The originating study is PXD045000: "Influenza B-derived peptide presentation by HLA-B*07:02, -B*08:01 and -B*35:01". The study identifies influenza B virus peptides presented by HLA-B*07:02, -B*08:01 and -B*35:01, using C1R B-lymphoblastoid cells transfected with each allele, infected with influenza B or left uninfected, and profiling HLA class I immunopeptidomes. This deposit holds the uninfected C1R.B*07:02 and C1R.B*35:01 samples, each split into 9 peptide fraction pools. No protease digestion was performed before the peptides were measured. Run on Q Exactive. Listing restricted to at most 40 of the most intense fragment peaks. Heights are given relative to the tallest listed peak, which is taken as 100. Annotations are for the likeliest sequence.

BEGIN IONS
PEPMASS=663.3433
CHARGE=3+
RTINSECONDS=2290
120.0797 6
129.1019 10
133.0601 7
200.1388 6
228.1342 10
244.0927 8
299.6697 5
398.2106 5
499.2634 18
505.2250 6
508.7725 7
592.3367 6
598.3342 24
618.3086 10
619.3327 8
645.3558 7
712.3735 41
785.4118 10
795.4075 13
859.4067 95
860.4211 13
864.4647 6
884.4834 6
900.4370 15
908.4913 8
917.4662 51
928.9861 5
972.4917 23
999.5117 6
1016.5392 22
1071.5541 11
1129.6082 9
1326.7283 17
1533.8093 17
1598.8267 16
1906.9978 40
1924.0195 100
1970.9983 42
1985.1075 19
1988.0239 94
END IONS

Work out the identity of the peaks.
m/z 133.0601: y1 +N
m/z 505.2250: y4 +DKE
m/z 618.3086: y5 +I
m/z 917.4662: y8 +GNK
m/z 1016.5392: y9 +V
m/z 508.7725: y9++
m/z 1129.6082: y10 +L
m/z 499.2634: b4
m/z 598.3342: b5 +V
m/z 299.6697: b5++
m/z 712.3735: b6 +N
m/z 859.4067: b7 +M[+15.9949]
m/z 972.4917: b8 +L
m/z 1071.5541: b9 +V
m/z 1598.8267: b14
m/z 244.0927: y2-H2O
m/z 900.4370: y8-NH3
m/z 999.5117: y9-NH3
m/z 795.4075: b7-CH4SO
m/z 908.4913: b8-CH4SO
m/z 1988.0239: prec

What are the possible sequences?
RNDIVNM[+15.9949]LVGNKIDKEN
Assignment confidence: 99%

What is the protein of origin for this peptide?
Ras-related protein Rab-18 (RAB18, Q9NP72), residues 112 to 128.

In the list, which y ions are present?
y1, y4, y5, y8, y9 and y10.